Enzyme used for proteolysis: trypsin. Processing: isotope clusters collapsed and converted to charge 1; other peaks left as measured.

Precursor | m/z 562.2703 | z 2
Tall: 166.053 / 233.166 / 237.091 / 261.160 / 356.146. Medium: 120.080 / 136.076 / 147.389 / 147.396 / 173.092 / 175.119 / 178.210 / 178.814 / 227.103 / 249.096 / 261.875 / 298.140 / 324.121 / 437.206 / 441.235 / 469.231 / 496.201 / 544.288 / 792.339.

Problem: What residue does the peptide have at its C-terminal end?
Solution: M, methionine.

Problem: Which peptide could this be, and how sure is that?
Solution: IFAPEEISAM[Oxidation]
Match confidence: near certain
Lower-ranked matches: none found

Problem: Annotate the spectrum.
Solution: 166.053 [y1], 237.091 [y2], 324.121 [y3], 437.206 [y4], 792.339 [y7], 261.160 [b2], 173.092 [y2-CH4SO], 233.166 [a2], 227.103 [internal PE], 298.140 [internal APE], 356.146 [internal PEE], 469.231 [internal PEEI], 120.080 [imm F]

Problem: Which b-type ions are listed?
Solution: b2.

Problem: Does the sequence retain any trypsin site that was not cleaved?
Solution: No site was missed.

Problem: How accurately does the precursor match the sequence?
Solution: We calculate m/z 562.2706, so the error is -0.6 ppm.